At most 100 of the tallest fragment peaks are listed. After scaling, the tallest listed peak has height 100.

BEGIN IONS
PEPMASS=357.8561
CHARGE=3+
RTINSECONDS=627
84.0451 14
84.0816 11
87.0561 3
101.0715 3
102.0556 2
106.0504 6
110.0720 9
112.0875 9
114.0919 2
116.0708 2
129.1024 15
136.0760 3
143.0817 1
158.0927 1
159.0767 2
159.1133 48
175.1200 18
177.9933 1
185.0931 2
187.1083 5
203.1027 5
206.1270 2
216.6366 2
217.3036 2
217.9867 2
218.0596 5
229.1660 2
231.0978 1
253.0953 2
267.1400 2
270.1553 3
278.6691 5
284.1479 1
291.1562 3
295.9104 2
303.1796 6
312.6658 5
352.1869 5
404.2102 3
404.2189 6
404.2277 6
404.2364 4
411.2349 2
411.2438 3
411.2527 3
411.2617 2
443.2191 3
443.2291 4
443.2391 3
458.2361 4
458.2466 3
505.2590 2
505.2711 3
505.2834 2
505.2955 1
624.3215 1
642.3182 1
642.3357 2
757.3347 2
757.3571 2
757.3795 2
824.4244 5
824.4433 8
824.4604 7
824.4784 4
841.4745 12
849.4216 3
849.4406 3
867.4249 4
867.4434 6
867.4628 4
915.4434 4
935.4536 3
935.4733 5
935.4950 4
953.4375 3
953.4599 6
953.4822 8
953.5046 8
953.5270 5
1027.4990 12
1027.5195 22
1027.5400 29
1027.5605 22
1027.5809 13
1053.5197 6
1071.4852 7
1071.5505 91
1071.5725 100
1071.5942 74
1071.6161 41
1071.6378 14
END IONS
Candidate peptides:
#1 SVKDHTTAGR, probability 99%
Modifications: none
Molecular formula: C43H74N16O16
Theoretical neutral mass: 1070.5469 Da
Error: -0.4 ppm
Share of listed intensity explained: 29%
Observed mass: 1070.546 Da
Order taken from the database: S1-V2, A8-G9
Assignments:
| m/z | ion |
|---|---|
| 84.0816 | Imm-K-NH3 |
| 110.0720 | Imm-H |
| 112.0875 | Imm-R-NH3 |
| 158.0927 | y1-NH3 |
| 159.1133 | a2 |
| 175.1200 | y1 |
| 187.1083 | b2 |
| 284.1479 | b5^2 |
| 303.1796 | y3 |
| 312.6658 | y6-H2O^2 |
| 352.1869 | precursor-NH3^3 |
| 404.2277 | y4 |
| 443.2291 | y8^2 |
| 505.2711 | y5 |
| 624.3215 | y6-H2O |
| 642.3357 | y6 |
| 757.3571 | y7 |
| 867.4434 | y8-H2O |
| 1071.5505 | precursor |

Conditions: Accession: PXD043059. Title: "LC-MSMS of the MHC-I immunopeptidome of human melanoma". organism=Homo sapiens. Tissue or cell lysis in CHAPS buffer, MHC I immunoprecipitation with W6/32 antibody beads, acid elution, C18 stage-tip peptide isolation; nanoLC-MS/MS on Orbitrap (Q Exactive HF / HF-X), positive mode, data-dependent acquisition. Recorded for this sample: extract: MHC class I immunoprecipitated peptides. Digestion: none; peptides measured without protease treatment.